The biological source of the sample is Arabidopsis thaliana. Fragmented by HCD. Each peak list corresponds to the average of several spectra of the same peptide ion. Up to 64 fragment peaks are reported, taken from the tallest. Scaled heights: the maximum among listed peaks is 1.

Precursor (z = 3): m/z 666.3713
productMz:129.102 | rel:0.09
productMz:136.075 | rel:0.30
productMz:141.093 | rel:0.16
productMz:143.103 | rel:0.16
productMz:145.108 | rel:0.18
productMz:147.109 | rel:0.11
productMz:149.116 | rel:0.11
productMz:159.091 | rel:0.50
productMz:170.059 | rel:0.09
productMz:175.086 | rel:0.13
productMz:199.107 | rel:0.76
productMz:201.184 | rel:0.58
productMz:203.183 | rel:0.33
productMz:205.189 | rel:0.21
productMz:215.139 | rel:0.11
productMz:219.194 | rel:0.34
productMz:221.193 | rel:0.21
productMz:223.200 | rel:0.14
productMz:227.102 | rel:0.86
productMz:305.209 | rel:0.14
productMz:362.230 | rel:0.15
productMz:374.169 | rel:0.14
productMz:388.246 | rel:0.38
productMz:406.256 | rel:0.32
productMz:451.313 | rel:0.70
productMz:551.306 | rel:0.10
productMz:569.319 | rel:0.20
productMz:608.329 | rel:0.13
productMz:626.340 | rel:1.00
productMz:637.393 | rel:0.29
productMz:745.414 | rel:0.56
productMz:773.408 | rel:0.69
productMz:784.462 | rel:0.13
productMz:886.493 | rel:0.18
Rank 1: (itraq8)-TYGFLTPEFWK(itraq8)
Conf.: 99%
Other candidates: -
PTMs: an iTRAQ 8-plex tag on the N-terminus and an iTRAQ 8-plex tag on K11
Elemental formula: C84[13C]14H141N19[15N]2O23
Share of listed intensity explained: 68%
Order taken from the database: T6-E8
Interpreted peaks:
- 626.340: b(3)
- 227.102: PE internal
- 199.107: TP internal
- 451.313: y(1)
- 773.408: b(4)
- 745.414: a(4)
- 159.091: imm W
- 406.256: b(1)
- 136.075: imm Y
- 637.393: y(2)
- 569.319: b(2)
- 886.493: b(5)
- 374.169: PEF internal
- 305.209: intact tag
- 784.462: y(3)
- 608.329: b(3)-H2O
- 215.139: LT internal
- 551.306: b(2)-H2O